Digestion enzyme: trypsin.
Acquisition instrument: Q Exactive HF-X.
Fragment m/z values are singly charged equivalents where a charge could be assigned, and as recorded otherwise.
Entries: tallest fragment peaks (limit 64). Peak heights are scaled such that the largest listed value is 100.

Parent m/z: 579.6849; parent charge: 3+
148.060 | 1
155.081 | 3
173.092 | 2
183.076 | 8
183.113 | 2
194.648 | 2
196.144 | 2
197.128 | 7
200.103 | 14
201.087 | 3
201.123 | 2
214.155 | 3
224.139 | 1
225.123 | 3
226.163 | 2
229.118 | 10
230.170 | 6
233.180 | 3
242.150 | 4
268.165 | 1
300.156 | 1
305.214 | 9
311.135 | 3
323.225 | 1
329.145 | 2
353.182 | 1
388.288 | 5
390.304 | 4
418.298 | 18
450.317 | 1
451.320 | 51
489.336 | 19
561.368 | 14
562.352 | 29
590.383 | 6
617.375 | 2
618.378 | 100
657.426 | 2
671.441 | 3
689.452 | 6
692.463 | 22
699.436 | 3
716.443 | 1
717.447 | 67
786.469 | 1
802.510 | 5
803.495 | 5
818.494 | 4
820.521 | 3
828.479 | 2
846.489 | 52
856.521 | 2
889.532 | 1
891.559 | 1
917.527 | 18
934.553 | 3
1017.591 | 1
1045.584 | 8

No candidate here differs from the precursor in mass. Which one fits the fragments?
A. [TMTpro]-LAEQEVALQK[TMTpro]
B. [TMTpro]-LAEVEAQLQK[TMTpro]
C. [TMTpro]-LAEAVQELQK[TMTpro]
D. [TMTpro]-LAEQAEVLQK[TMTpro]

Answer: B
The b and y ions that match come to 7 for A, 12 for B, 7 for C and 7 for D.

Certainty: almost certain
Ion assignments:
173.092,AE-CO internal
183.076,AE-H2O internal
200.103,AQ internal
201.087,AE internal
201.123,EV-CO internal
214.155,QL-CO internal
226.163,y1++
229.118,EV internal
242.150,QL internal
300.156,AEV internal
305.214,intact tag
311.135,EAQ-H2O internal
329.145,EAQ internal
390.304,a1
418.298,b1
451.320,y1
489.336,b2
561.368,y2-H2O
562.352,y2-NH3
590.383,a3
618.378,b3
689.452,a4
692.463,y3
699.436,b4-H2O
717.447,b4
802.510,y4-H2O
803.495,y4-NH3
818.494,a5
820.521,y4
828.479,b5-H2O
846.489,b5
889.532,a6
891.559,y5
917.527,b6
1017.591,a7
1045.584,b7